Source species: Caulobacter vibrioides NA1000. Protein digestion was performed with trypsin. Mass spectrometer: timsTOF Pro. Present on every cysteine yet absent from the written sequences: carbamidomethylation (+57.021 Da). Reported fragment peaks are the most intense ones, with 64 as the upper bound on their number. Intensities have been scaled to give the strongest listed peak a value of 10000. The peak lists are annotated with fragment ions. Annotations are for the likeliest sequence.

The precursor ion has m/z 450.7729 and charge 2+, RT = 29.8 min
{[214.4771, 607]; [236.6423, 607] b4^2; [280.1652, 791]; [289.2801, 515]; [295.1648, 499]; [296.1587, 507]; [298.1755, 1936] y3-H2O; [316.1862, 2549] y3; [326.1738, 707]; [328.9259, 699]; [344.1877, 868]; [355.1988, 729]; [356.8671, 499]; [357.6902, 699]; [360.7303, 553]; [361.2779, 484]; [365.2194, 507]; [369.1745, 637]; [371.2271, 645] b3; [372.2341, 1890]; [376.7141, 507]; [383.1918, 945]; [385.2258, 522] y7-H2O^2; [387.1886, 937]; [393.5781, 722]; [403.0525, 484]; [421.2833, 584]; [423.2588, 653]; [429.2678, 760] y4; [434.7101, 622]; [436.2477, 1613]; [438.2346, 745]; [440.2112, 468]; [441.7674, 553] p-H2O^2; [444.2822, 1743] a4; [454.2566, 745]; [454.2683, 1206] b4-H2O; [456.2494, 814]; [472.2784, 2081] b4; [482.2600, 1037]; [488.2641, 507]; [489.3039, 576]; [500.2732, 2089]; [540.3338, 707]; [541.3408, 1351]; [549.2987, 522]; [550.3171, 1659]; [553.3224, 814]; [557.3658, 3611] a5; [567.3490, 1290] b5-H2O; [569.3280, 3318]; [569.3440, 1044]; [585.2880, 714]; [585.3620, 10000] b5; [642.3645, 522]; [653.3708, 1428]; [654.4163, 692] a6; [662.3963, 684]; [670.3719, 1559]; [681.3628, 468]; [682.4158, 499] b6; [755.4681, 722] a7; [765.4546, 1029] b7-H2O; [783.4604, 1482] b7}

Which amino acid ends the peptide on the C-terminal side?
It is valine (V).

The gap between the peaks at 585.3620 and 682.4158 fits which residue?
That is a gap of 97.0538, so it matches proline (P) (residue mass 97.0528).

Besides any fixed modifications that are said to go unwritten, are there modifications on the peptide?
No, nothing to report.

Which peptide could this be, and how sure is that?
LKETIPTV
Confidence: firm, 99%
Other possibilities: none

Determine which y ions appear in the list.
y3 and y4.

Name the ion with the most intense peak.
At m/z 585.3620 the ion is b5, which denotes the first 5 residues (LKETI), charge 1+.

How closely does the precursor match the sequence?
Calculated m/z: 450.7737; error: -1.7 ppm.